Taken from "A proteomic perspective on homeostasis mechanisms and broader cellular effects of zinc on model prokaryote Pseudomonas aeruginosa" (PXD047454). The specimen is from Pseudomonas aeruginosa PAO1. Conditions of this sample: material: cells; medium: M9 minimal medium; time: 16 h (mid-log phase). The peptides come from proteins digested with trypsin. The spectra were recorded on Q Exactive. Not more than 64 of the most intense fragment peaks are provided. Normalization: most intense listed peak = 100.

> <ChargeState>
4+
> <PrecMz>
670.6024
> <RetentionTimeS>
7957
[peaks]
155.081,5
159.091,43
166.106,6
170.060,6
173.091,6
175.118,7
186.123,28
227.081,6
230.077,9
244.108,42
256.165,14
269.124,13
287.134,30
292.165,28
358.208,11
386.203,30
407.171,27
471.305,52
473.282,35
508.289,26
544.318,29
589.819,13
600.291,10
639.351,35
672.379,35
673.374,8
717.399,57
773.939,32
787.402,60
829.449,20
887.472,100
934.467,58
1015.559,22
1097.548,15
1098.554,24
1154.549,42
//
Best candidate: ATNVVDNYQQLGVVYKGPFDARPK (0.90)
Monoisotopic mass: 2678.3816 Da | Mass error: -0.4 ppm | Bonds covered: 11 of 23 | Observed mass: 2678.380 Da | Residues the ladder does not order: A1-T2, V5-D6, N7-Q10, G12-V13, G17-D20, A21-K24
Marked peaks: {"b2-H2O": 155.081, "b2": 173.091, "internal KG": 186.123, "internal DN": 230.077, "internal GVV": 256.165, "b3-H2O": 269.124, "b3": 287.134, "internal YK": 292.165, "a4": 358.208, "b4": 386.203, "y4": 471.305, "y9^2": 508.289, "y10^2": 589.819, "b6": 600.291, "y11^2": 639.351, "y13^2": 717.399, "y14^2": 773.939, "y15-NH3^2": 829.449, "y8": 887.472, "y9": 1015.559}